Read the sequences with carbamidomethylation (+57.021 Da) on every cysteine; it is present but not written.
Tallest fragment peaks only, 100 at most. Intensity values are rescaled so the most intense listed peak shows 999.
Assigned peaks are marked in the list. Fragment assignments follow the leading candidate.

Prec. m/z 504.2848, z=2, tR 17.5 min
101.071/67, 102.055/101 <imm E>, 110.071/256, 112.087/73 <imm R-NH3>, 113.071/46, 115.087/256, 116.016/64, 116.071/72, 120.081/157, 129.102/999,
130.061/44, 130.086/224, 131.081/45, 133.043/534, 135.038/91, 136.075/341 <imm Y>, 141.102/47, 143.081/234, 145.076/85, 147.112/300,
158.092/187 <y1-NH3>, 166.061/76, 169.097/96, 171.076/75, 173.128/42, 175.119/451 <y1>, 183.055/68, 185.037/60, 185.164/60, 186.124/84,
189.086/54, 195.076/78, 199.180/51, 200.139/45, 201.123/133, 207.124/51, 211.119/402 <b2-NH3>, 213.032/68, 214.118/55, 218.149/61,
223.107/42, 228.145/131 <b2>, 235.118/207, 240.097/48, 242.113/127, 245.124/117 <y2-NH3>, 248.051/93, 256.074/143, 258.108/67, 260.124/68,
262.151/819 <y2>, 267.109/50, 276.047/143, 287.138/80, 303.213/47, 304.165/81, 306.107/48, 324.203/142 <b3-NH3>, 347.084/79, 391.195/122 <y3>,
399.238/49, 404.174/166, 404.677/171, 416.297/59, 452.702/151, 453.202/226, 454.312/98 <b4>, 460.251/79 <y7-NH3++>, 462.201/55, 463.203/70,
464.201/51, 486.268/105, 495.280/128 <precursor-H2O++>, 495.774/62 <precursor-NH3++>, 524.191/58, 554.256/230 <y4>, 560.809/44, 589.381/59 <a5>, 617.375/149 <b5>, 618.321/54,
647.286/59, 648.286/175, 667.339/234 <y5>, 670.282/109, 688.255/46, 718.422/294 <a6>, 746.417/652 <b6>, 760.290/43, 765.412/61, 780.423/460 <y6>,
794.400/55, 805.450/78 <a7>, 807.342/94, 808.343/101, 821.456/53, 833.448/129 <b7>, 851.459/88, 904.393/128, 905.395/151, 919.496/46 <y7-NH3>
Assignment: ARLLYESR, probability 99%
Modifications: none
Formula: C44H74N14O13
From protein: Succinate dehydrogenase assembly factor 2, mitochondrial (SDHAF2, Q9NX18)
Position in protein: 68-75
Organism: Homo sapiens
Neutral mass: 1006.555 Da

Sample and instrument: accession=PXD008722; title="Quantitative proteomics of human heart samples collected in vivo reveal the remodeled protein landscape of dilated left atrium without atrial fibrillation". The sample derives from Homo sapiens. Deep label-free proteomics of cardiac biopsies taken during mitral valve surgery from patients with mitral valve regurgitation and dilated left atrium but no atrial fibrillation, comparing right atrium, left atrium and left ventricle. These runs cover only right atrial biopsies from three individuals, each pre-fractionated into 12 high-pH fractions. Experimental condition: material: right atrium biopsy; clinical group: mitral valve regurgitation; fraction: 12. Protease used: trypsin. Spectra from Q Exactive, fragmentation method HCD.